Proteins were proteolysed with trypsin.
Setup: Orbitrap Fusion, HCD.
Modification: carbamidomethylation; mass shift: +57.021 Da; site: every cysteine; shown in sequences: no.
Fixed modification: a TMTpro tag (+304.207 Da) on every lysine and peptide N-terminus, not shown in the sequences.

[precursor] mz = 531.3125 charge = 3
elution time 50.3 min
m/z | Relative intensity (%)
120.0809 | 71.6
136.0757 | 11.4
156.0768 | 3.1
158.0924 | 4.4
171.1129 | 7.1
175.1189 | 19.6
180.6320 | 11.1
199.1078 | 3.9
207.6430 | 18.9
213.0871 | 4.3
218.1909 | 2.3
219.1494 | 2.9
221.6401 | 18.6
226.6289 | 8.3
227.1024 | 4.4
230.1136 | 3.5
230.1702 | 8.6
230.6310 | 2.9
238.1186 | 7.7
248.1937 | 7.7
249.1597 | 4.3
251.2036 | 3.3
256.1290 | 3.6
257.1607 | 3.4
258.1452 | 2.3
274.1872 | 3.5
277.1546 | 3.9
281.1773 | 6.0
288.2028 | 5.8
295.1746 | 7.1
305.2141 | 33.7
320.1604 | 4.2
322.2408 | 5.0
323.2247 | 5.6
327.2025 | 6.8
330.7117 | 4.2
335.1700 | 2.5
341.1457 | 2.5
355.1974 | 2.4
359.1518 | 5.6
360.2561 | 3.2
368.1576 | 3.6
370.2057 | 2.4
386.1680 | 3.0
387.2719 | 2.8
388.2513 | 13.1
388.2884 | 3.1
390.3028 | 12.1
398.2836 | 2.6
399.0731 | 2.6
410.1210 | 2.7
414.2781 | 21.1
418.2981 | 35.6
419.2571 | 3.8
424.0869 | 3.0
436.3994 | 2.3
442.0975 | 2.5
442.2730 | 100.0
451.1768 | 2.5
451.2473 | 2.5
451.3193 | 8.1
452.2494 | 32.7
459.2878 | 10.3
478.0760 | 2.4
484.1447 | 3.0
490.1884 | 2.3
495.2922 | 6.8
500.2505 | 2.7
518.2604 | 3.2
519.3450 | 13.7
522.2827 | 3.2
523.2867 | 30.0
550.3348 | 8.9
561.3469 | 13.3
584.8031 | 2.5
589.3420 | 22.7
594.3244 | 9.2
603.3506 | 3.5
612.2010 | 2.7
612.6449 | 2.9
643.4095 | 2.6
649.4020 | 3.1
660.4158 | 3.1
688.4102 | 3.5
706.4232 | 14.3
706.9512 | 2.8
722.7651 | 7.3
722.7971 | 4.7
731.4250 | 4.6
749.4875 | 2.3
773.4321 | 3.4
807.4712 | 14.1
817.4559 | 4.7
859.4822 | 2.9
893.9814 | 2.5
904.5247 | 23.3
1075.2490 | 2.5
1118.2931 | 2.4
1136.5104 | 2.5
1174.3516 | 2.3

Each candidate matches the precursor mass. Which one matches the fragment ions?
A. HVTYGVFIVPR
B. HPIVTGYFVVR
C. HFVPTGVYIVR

HFVPTGVYIVR, candidate C. Ion matches (b and y): 3 for A, 4 for B and 13 for C.

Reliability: firm
Peak assignments:
immonium F 120.0809
immonium Y 136.0757
y1-NH3 158.0924
PT-CO internal 171.1129
y1 175.1189
PT internal 199.1078
b1^2 221.6401
PTG-H2O internal 238.1186
YI-CO internal 249.1597
PTG internal 256.1290
y2-NH3 257.1607
TGV internal 258.1452
y2 274.1872
YI internal 277.1546
b2^2 295.1746
whole tag 305.2141
GVY internal 320.1604
VPTG internal 355.1974
y3 387.2719
a1 414.2781
b1 442.2730
PTGVY internal 518.2604
y4 550.3348
a2 561.3469
b2 589.3420
b8-H2O^2 594.3244
y5 649.4020
a3 660.4158
b3 688.4102
y6 706.4232
y7 807.4712
y8 904.5247